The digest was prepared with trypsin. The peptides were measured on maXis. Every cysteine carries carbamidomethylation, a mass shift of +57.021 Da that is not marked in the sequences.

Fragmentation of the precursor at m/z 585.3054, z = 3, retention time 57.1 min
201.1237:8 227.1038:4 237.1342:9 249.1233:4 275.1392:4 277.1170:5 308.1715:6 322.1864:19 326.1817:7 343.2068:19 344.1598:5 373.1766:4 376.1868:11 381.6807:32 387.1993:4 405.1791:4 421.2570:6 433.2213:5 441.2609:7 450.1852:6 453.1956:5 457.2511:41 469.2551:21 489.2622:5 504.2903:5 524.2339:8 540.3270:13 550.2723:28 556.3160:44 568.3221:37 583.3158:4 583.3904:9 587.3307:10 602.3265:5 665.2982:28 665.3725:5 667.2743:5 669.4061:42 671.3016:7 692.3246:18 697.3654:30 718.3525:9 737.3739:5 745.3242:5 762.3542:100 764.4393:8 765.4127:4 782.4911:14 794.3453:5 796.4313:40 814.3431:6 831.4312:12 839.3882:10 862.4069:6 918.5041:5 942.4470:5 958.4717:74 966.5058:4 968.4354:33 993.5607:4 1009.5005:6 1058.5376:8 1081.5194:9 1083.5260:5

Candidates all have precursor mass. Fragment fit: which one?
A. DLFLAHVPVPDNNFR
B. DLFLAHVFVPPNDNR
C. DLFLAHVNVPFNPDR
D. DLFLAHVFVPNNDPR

Answer: A

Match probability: 99%
Explained peaks: a2 at 201.12 | HV internal at 237.13 | AHV internal at 308.17 | y2 at 322.19 | b3 at 376.19 | y6^2 at 381.68 | LAHV internal at 421.26 | FLAH internal at 469.26 | y4 at 550.27 | y5 at 665.30 | b6 at 697.37 | y6-17 at 745.32 | y6 at 762.35 | b7 at 796.43 | y8 at 958.47
Another precursor seems to contribute: APEPEPAFEILVNPAR (3+, m/z 583.98): y3 at 343.21 | y4 at 457.25 | b5 at 524.23 | y5 at 556.32 | y6 at 669.41 | b7 at 692.32 | y7 at 782.49 | b8 at 839.39 | b9 at 968.44 | b10 at 1081.52